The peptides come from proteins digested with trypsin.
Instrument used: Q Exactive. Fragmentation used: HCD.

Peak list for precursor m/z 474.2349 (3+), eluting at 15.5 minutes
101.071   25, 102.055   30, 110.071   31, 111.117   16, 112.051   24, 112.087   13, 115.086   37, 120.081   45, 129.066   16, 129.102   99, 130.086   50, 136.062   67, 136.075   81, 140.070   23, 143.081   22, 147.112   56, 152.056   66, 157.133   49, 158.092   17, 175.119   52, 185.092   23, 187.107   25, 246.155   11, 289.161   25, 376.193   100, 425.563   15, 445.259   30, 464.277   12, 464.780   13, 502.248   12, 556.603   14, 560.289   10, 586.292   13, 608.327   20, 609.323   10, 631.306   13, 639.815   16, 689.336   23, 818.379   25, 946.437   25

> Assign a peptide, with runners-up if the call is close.
AANRFEEQVSGGR [secure]

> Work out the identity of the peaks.
| m/z | ion |
|---|---|
| 101.071 | Imm-Q |
| 102.055 | Imm-E |
| 112.087 | Imm-R-NH3 |
| 115.086 | a2 |
| 120.081 | Imm-F |
| 143.081 | b2 |
| 158.092 | y1-NH3 |
| 175.119 | y1 |
| 289.161 | y3 |
| 376.193 | y4 |
| 560.289 | b5 |
| 586.292 | y6-NH3 |
| 639.815 | y11(2+) |
| 689.336 | b6 |
| 818.379 | b7 |
| 946.437 | b8 |